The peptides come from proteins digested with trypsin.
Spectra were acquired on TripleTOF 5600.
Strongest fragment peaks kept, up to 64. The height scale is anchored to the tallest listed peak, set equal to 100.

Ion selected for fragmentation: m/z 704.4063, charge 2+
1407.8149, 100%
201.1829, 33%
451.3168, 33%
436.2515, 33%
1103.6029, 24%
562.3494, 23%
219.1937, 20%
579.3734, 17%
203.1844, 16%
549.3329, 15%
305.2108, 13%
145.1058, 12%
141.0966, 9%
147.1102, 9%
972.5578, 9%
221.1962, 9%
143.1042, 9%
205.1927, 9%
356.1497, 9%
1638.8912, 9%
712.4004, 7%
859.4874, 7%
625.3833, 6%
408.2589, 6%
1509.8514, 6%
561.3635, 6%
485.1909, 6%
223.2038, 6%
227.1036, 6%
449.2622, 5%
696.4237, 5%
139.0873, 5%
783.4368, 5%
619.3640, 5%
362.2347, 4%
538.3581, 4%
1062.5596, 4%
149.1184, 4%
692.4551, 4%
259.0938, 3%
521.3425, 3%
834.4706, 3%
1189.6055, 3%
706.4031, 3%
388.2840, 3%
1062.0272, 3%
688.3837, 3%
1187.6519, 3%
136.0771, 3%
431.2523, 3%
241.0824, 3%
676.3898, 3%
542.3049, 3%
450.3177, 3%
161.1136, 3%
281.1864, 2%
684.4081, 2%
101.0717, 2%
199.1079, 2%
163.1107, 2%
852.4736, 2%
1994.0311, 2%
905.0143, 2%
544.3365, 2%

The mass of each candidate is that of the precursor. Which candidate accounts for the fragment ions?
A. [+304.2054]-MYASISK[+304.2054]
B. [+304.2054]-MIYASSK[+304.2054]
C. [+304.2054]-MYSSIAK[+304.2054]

B, peptide [+304.2054]-MIYASSK[+304.2054].

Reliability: near certain
Peak labels: {"451.3168": "y1+", "538.3581": "y2+", "625.3833": "y3+", "696.4237": "y4+", "859.4874": "y5+", "972.5578": "y6+", "436.2515": "b1+", "549.3329": "b2+", "712.4004": "b3+", "783.4368": "b4+", "852.4736": "b5-H2O+", "408.2589": "a1+", "521.3425": "a2+", "684.4081": "a3+", "1407.8149": "parent+", "136.0771": "immonium Y", "305.2108": "cleaved tag"}